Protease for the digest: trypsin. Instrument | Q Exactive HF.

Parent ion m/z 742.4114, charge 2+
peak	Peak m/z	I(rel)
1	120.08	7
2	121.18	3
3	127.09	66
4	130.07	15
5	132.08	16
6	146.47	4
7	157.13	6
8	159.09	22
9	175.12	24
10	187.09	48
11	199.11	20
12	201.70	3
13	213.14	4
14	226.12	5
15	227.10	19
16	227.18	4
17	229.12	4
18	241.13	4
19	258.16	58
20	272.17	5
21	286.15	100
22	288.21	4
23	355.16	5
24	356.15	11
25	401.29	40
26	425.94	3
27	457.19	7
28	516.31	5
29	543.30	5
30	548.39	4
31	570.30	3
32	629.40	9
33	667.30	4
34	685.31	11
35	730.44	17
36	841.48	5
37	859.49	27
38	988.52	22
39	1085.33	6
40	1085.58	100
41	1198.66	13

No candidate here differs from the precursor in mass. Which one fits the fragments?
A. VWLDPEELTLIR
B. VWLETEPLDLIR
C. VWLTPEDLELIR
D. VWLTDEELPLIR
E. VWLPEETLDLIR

Final answer: E, VWLPEETLDLIR.

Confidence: firm, 99%
Ion assignments: immonium W = 159.09, y1 = 175.12, internal PE-CO = 199.11, internal PE = 227.10, internal LI = 227.18, internal LD = 229.12, a2 = 258.16, b2 = 286.15, y2 = 288.21, internal PEE = 356.15, y3 = 401.29, internal PEET = 457.19, y4 = 516.31, y9 2+ = 543.30, y5 = 629.40, internal PEETLD = 685.31, y6 = 730.44, y7-H2O = 841.48, y7 = 859.49, y8 = 988.52, y9 = 1085.58, y10 = 1198.66